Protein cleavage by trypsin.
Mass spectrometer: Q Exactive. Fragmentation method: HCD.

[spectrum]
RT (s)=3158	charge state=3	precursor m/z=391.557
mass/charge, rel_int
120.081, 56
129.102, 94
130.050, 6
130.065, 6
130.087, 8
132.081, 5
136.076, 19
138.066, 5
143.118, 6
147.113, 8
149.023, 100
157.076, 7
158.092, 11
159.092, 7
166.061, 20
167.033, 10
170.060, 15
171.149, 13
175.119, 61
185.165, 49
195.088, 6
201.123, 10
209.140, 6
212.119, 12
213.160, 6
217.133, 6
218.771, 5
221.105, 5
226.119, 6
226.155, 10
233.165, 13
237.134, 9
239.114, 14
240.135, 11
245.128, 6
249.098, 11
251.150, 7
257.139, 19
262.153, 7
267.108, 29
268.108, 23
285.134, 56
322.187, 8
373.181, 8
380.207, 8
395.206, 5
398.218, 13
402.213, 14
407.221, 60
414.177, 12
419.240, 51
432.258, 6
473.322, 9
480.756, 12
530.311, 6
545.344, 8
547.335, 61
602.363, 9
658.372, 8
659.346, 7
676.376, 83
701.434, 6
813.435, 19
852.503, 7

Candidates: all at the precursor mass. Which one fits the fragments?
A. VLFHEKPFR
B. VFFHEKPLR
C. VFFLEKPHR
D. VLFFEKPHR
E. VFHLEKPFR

VLFHEKPFR, candidate A. A count of matched b and y ions gives 9 for A, 1 for B, 1 for C, 5 for D and 5 for E.

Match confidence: 99%
Labelled peaks:
| m/z | ion |
|---|---|
| 175.12 | y1 |
| 322.19 | y2 |
| 419.24 | y3 |
| 547.34 | y4 |
| 676.38 | y5 |
| 813.44 | y6 |
| 407.22 | y6²⁺ |
| 480.76 | y7²⁺ |
| 213.16 | b2 |
| 158.09 | y1-NH3 |
| 402.21 | y3-NH3 |
| 530.31 | y4-NH3 |
| 658.37 | y5-H2O |
| 659.35 | y5-NH3 |
| 398.22 | y6-H2O²⁺ |
| 185.17 | a2 |
| 217.13 | internal-PF-CO |
| 226.16 | internal-KP |
| 239.11 | internal-HE-CO |
| 245.13 | internal-PF |
| 249.10 | internal-HE-H2O |
| 257.14 | internal-FH-CO |
| 267.11 | internal-HE |
| 285.13 | internal-FH |
| 395.21 | internal-HEK |
| 414.18 | internal-FHE |
| 120.08 | imm. F |